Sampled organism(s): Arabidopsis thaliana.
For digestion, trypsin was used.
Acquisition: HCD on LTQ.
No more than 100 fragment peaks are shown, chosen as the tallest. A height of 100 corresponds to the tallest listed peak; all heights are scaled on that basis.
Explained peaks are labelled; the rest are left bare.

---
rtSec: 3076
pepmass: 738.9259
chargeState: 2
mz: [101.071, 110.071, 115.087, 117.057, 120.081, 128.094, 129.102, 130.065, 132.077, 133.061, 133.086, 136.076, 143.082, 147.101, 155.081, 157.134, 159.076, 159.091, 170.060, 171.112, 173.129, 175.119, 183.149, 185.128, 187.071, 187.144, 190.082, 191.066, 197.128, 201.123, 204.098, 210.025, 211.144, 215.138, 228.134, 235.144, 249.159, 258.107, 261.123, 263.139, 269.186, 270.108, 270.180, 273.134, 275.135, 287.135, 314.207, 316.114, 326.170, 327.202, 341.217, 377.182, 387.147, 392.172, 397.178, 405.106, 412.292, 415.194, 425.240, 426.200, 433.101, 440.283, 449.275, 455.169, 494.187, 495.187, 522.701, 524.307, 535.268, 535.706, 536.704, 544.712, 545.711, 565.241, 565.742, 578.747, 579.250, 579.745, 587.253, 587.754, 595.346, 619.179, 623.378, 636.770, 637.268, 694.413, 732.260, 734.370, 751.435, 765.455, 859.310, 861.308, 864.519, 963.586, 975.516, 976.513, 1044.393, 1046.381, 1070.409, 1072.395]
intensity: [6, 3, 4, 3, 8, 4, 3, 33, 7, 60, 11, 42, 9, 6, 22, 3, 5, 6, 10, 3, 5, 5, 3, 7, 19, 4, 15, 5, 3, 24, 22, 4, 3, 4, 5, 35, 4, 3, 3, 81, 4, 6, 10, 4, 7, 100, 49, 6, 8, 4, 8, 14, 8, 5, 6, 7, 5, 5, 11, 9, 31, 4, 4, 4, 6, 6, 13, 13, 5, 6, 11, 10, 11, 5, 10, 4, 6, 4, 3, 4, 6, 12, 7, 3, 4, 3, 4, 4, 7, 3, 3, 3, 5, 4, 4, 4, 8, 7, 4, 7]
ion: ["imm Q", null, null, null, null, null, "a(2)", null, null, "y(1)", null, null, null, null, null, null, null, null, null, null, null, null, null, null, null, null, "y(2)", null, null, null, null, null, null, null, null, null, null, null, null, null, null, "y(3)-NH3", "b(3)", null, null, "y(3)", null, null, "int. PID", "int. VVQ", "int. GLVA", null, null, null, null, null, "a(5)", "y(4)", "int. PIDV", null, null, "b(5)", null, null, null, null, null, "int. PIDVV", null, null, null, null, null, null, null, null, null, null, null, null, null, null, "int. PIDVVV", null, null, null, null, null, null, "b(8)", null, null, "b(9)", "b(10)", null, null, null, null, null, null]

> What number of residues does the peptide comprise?
Number of residues: 15.

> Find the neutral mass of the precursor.
1475.837 Da, where the mass equals 2 times (m/z − 1.00728).

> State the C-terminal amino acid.
N, asparagine.

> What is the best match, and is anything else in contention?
{"VGLVAPIDVVVQPGN": "high, 99%"}

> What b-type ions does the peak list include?
b3, b5, b8, b9 and b10.